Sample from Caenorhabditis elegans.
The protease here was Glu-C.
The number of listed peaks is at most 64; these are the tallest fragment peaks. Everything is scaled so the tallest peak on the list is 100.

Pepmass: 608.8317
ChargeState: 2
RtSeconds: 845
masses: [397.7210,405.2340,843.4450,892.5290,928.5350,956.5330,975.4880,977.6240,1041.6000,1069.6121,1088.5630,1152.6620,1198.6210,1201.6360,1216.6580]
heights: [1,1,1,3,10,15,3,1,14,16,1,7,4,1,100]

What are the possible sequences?
  KLYKM[Oxidation]YLIE | confident, 99%

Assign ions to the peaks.
b6 (843.4450) | b7-CH4SO (892.5290) | a7 (928.5350) | b7 (956.5330) | y7 (975.4880) | b8 (1069.6121) | y8 (1088.5630)

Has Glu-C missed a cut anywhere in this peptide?
The peptide contains none.

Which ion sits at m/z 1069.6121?
m/z 1069.6121: b8, the first 8 residues (KLYKMYLI), charge 1+.